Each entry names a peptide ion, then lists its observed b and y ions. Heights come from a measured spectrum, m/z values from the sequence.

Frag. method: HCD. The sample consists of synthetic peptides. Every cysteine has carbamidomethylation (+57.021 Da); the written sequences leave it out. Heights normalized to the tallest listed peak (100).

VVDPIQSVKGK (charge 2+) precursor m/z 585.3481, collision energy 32
147.11 17 y1
199.14 41 b2
204.13 20 y2
314.17 25 b3
332.23 21 y3
380.24 6 y7^2
411.22 4 b4
428.77 70 y8^2
431.30 10 y4
486.28 31 y9^2
518.33 30 y5
535.81 7 y10^2
646.39 45 y6
759.47 18 y7
856.53 100 y8
971.55 76 y9
1070.62 7 y10

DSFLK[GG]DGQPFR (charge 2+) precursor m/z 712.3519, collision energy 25
175.12 12 y1
203.07 4 b2
322.19 4 y2
350.13 38 b3
419.24 100 y3
463.22 17 b4
481.25 15 y7^2
537.79 40 y8^2
547.30 9 y4
604.32 39 y5
611.32 45 y9^2
654.84 13 y10^2
705.36 23 b5
719.35 84 y6
820.38 12 b6
877.41 3 b7
961.48 62 y7
1005.46 22 b8
1074.57 17 y8
1221.64 3 y9
1249.58 4 b10

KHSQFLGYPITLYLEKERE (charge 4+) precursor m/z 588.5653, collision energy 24
148.06 8 y1
314.66 4 b5^2
371.21 16 b6^2
391.21 1 b10^3
399.72 5 b7^2
464.26 56 y11^3
481.25 32 b4
518.61 5 y12^3
529.77 2 b9^2
540.29 1 y8^2
586.32 1 b10^2
590.81 10 y9^2
628.32 5 b5
647.36 7 y10^2
690.34 2 y5
695.88 100 y11^2
741.40 4 b6
777.41 7 y12^2
798.43 9 b7
805.92 37 y13^2
862.47 4 y14^2
961.49 10 b8
966.49 1 y7

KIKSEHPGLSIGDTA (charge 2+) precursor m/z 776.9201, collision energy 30
191.10 25 y2
242.19 16 b2
306.13 3 y3
363.15 3 y4
370.28 11 b3
439.25 4 b8^2
476.24 11 y5
495.79 12 b9^2
539.31 21 b10^2
563.27 11 y6
586.36 11 b5
595.85 20 b11^2
624.36 12 b12^2
656.33 12 y13^2
676.35 3 y7
681.87 67 b13^2
712.87 8 y14^2
723.41 100 b6
732.40 33 b14^2
733.37 3 y8
820.47 4 b7
830.43 71 y9
877.49 7 b8
967.48 8 y10
990.57 21 b9
1077.61 11 b10
1096.53 1 y11
1183.56 11 y12
1190.69 7 b11
1247.71 4 b12
1311.65 14 y13
1362.74 5 b13
1424.74 3 y14

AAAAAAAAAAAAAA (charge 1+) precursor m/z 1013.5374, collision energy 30
214.12 5 b3
285.16 20 b4
356.19 40 b5
427.23 66 b6
498.27 97 b7
569.30 100 b8
640.34 93 b9
711.38 71 b10
782.42 35 b11
853.45 7 b12

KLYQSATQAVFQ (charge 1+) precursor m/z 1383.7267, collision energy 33
147.08 6 y1
242.19 5 b2
294.14 13 y2
405.25 8 b3
533.31 17 b4
620.34 19 b5
691.38 41 b6
792.43 46 b7
920.48 54 b8
991.52 92 b9
1090.59 100 b10
1237.66 34 b11

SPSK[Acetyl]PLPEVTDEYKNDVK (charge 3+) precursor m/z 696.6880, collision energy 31
147.11 17 y1
185.09 12 b2
246.18 24 y2
383.71 2 y6^2
442.23 14 b4
475.25 7 y4
556.27 4 y9^2
603.35 3 y5
605.80 9 y10^2
652.37 16 b6
718.85 100 y12^2
766.41 9 y6
775.39 13 y13^2
823.92 47 y14^2
878.46 20 b8
895.45 8 y7
908.97 10 y15^2
921.94 3 b16^2
952.49 8 y16^2
977.53 3 b9
1010.48 11 y8
1111.53 26 y9
1210.59 3 y10
1339.64 3 y11
1436.69 15 y12

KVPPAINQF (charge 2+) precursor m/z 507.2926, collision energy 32
166.09 54 y1
228.17 41 b2
294.14 11 y2
325.22 15 b3
360.72 6 b7^2
408.19 9 y3
493.31 54 b5
521.27 2 y4
606.40 48 b6
689.36 19 y6
720.44 22 b7
786.41 100 y7
848.50 17 b8

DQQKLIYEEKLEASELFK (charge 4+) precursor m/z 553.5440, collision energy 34
147.11 100 y1
244.09 38 b2
294.18 48 y2
372.15 25 b3
407.27 25 y3
500.25 26 b4
536.31 15 y4
597.32 25 y10^2
613.33 91 b5
614.01 11 y15^3
623.34 18 y5
661.85 32 y11^2
694.38 40 y6
726.41 24 b6
743.38 91 y12^2
799.92 19 y13^2
823.42 45 y7
856.46 18 y14^2
936.50 38 y8
1064.60 9 y9
1193.64 8 y10

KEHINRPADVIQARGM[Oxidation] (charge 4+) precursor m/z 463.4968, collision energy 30
289.64 3 y5^2
346.18 2 y6^2
354.52 10 b9^3
379.18 3 y3
387.54 2 b10^3
395.20 2 b3
450.21 28 y4
531.28 77 b9^2
543.64 1 b14^3
578.27 54 y5
580.81 100 b10^2
637.35 16 b11^2
691.36 2 y6

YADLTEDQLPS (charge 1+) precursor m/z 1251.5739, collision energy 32
203.10 29 y2
235.11 9 b2
316.19 4 y3
350.13 100 b3
463.22 18 b4
564.27 22 b5
693.31 11 b6
808.34 18 b7
936.39 12 b8

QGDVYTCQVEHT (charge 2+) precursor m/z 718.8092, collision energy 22
186.09 9 b2
257.12 15 y2
301.11 24 b3
386.17 13 y3
400.18 28 b4
485.24 19 y4
519.22 19 y8^2
563.25 13 b5
568.76 3 y9^2
613.29 15 y5
659.28 16 b11^2
664.29 6 b6
773.32 43 y6
824.32 1 b7
874.37 100 y7
952.38 3 b8
1037.44 96 y8
1051.45 4 b9
1136.50 18 y9
1180.49 3 b10
1251.53 10 y10
1308.55 6 y11